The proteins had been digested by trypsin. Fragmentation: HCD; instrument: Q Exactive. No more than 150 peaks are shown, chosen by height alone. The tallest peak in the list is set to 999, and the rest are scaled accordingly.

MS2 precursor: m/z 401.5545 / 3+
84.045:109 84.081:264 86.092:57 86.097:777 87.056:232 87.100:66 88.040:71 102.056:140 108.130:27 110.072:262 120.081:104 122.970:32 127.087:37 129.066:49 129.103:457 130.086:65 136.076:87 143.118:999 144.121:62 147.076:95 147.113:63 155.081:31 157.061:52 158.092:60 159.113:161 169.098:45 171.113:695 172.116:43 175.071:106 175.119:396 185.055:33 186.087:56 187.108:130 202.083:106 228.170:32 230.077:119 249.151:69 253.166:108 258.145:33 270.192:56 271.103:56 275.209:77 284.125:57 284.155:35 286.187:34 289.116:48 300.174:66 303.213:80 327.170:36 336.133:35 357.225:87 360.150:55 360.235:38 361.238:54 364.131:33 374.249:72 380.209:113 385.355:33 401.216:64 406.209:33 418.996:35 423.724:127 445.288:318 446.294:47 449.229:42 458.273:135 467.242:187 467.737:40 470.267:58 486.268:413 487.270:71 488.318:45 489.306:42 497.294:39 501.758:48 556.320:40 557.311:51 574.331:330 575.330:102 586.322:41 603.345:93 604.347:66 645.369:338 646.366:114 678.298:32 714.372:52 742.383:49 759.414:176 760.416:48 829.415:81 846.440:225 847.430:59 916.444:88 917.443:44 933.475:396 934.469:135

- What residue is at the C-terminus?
  Arginine, symbol R.

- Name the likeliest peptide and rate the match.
  * VAVSSNAEAAKR, very strong

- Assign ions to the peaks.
  84.045 imm E-H2O | 84.081 imm K-NH3 | 87.056 imm N | 102.056 imm E | 143.118 a2+ | 144.121 a2+ 13C | 147.076 int(SS-CO) | 157.061 int(SS-H2O) | 158.092 y1-NH3+ | 159.113 int(VS-CO) | 169.098 int(VS-H2O) | 171.113 b2+ | 172.116 b2+ 13C | 175.071 int(SS) | 175.119 y1+ | 186.087 int(NA) | 187.108 int(VS) | 202.083 int(SN) | 258.145 int(AVS) | 271.103 int(SSN-H2O) | 286.187 y2-NH3+ | 289.116 int(SSN) | 303.213 y2+ | 357.225 y3-NH3+ | 360.150 int(SSNA) | 374.249 y3+ | 380.209 y7++ | 423.724 y8++ | 445.288 y4+ | 446.294 y4+ 13C | 467.242 y9++ | 556.320 y5-H2O+ | 574.331 y5+ | 575.330 y5+ 13C | 645.369 y6+ | 742.383 y7-NH3+ | 759.414 y7+ | 760.416 y7+ 13C | 846.440 y8+ | 916.444 y9-NH3+ | 917.443 y9-NH3+ 13C | 933.475 y9+

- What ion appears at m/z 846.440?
  That's y8+ at m/z 846.440, in other words the last 8 residues (SNAEAAKR), charge 1+.